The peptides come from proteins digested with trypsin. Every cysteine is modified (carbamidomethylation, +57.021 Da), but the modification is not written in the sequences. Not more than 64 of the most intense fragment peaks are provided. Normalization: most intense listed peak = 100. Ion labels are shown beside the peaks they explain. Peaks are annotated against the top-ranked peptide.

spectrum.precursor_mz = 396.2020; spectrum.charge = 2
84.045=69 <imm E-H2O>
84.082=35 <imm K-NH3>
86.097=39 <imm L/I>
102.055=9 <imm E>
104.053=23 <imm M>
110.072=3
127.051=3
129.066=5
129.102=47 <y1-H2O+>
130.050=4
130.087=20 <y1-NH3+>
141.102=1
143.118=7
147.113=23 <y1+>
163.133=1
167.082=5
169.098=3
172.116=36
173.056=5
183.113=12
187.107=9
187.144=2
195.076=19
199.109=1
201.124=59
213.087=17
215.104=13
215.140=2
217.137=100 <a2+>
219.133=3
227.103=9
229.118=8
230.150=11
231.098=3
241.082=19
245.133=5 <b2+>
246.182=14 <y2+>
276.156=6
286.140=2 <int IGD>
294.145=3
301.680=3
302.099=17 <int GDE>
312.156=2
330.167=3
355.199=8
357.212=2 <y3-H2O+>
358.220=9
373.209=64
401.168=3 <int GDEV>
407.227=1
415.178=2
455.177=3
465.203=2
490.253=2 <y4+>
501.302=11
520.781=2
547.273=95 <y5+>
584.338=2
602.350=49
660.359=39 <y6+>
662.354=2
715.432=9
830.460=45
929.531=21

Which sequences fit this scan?
- MIGDEVK [95%]

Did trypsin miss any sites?
No, none.

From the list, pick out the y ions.
y1, y2, y4, y5 and y6.